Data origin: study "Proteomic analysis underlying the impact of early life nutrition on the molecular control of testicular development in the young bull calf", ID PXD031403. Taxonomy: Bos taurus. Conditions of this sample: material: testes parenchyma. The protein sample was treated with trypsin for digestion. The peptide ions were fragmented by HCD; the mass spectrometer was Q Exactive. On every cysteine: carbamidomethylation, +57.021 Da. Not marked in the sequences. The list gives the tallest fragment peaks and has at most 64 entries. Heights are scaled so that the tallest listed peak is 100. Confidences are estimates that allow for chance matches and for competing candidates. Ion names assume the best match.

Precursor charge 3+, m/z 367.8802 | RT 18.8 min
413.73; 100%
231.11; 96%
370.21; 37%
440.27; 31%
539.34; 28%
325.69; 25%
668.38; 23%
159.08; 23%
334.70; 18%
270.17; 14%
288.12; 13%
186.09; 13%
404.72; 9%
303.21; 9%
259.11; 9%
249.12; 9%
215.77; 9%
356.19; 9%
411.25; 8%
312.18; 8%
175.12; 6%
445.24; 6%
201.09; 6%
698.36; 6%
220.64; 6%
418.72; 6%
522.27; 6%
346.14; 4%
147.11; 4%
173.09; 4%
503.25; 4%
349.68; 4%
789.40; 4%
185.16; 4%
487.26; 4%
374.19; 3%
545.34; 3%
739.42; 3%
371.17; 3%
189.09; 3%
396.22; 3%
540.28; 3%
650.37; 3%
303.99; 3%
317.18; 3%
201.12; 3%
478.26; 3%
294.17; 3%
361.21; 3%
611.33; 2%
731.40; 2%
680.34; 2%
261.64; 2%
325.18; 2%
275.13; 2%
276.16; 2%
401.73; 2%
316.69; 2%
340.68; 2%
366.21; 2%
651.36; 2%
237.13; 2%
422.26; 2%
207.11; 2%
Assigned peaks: [(147.11, "y1"), (545.34, "y5"), (731.40, "y7"), (366.21, "y7²⁺"), (401.73, "y8²⁺"), (445.24, "y9²⁺"), (478.26, "b10²⁺"), (185.16, "a2")]
Hits: {"VLSAADKGNVK": "fairly confident"}
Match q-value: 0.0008
Neutral mass: 1100.619 Da
Residues whose order the peaks leave open: V1-L2, A5-D6, K7-V10
Further peaks fit a co-eluting peptide: EFSAEVHRK (3+), giving y2 303.21, y3 440.27, y4 539.34, y5 668.38, y6 739.42